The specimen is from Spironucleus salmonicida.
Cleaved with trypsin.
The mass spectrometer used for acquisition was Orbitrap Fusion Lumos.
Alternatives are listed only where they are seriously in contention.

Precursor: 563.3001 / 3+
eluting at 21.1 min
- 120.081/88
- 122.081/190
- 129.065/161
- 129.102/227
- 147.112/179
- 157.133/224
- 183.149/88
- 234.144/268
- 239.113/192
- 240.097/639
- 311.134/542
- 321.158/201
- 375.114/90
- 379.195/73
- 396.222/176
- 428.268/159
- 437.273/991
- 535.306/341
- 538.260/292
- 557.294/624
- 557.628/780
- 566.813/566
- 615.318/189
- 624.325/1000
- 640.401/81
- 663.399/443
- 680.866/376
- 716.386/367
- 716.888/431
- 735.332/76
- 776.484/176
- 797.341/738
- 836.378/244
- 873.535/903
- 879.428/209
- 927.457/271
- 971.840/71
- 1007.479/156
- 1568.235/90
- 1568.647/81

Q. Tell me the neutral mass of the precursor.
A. By the relation M = (m/z − 1.00728) × 3, M is 1686.878 Da.

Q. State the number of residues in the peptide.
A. It has 16 residues.

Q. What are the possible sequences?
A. QQAIDSGDPIKSTLSK
Reliability: confident, 99%

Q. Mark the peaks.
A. 129.102 y1-18, 147.112 y1, 234.144 y2, 239.113 b2-18, 240.097 b2-17, 311.134 b3-17, 375.114 internal DSGD, 428.268 y8-18^2, 437.273 y8^2, 535.306 y5, 538.260 b5-18, 557.294 parent-18^3, 557.628 parent-17^3, 566.813 y11^2, 615.318 y12-18^2, 624.325 y12^2, 640.401 internal PIKSTL, 663.399 y6, 680.866 y13^2, 716.386 y14^2, 716.888 y14^2 isotope, 776.484 y7, 797.341 b8-18, 873.535 y8, 1007.479 b10-18

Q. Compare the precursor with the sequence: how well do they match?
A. Error -0.2 ppm vs. calculated m/z 563.3002.